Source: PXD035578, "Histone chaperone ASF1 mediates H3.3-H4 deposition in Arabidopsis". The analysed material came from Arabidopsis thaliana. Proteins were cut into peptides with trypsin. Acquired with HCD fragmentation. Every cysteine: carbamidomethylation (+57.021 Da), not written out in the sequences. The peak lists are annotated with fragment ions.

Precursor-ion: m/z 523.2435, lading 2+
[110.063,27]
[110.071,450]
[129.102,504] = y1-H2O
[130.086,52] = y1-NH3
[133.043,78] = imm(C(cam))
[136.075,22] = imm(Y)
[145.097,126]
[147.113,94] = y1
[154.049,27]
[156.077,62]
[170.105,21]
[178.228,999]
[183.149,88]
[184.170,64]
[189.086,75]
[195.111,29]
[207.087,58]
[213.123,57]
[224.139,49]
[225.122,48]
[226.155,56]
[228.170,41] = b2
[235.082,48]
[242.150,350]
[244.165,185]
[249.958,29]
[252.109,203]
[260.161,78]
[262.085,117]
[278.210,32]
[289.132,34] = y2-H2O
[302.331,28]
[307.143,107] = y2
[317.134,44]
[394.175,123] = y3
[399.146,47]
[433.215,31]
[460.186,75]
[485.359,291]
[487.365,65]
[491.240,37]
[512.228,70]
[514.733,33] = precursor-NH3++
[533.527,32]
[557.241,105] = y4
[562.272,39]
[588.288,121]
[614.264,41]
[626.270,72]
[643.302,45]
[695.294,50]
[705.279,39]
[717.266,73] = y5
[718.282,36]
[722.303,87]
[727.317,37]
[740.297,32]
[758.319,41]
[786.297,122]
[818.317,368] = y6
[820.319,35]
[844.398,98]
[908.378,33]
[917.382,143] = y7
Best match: KVTCYSCK
P(correct): 99%
Calculated mass: 1044.4732 Da; Matched intensity: 27%; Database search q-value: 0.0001; Neutral mass: 1044.472 Da; Order not shown by the fragments: none